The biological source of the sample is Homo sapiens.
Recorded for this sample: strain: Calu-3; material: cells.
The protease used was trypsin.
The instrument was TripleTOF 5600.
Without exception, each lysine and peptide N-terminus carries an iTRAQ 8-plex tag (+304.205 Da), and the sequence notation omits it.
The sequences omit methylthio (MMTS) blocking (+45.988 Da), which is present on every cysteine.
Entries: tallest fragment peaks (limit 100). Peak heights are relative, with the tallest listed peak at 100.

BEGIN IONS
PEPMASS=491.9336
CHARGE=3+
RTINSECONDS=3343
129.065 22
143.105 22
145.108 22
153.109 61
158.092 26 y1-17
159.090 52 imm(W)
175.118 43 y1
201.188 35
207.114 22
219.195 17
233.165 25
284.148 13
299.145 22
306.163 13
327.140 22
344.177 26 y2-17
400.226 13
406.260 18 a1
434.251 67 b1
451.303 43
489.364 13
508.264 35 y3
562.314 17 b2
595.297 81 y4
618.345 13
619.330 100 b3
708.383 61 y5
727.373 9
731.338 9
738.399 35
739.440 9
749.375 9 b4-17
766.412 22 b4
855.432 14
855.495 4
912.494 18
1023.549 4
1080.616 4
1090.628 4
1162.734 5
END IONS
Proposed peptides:
- EQGFLSFWR (prob. 99%)
Monoisotopic mass: 1472.7719 Da; Share of listed intensity explained: 53%; Bond coverage: 7 of 8; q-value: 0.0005; Source protein: ADP/ATP translocase 1 (SLC25A4, P12235); Residues: 64-72; Taxon: Homo sapiens; Measured neutral mass: 1472.779 Da